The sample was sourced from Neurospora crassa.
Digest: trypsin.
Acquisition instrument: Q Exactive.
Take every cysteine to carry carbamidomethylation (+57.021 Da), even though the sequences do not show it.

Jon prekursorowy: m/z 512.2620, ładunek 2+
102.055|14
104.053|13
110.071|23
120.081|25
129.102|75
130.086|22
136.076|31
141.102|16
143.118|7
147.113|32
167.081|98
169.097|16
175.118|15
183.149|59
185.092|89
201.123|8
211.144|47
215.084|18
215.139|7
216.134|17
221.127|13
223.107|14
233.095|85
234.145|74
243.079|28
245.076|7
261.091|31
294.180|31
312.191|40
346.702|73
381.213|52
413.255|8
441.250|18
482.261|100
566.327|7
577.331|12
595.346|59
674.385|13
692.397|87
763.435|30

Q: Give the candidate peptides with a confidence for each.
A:
1. EMAPLTFSK: very high, 99%

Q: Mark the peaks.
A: y1 147.11, y2 234.15, y3 381.21, y4 482.26, y5 595.35, y6 692.40, y6 2+ 346.70, y7 763.44, b2 261.09, y1-H2O 129.10, y1-NH3 130.09, y2-H2O 216.13, y5-H2O 577.33, y6-H2O 674.39, b2-H2O 243.08, a1 102.06, a2 233.10, internal AP-CO 141.10, internal AP 169.10, internal PL-CO 183.15, internal PL 211.14, internal LT 215.14, internal PLT-H2O 294.18, internal PLT 312.19, imm(M) 104.05, imm(F) 120.08